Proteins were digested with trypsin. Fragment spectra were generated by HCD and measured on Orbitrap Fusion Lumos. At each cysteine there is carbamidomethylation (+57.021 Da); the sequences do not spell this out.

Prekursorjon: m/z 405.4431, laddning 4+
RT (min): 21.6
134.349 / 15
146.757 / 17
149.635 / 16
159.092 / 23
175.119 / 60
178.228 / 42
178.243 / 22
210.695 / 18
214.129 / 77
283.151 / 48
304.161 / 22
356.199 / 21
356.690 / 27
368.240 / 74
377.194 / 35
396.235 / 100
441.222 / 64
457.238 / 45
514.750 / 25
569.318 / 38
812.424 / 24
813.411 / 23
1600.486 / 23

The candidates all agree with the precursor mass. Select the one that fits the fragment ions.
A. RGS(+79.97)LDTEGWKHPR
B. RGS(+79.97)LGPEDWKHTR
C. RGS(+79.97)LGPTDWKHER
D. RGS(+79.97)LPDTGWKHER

Answer: D
The b and y ion matches total 2 for A, 2 for B, 5 for C and 8 for D.

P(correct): 0.99
Identified fragments: [(159.092, "immonium W"), (175.119, "y1"), (214.129, "b2"), (283.151, "b3-H3PO4"), (304.161, "y2"), (396.235, "b4-H3PO4"), (441.222, "y3"), (457.238, "y7²⁺"), (514.750, "y8²⁺"), (569.318, "y4"), (812.424, "y6")]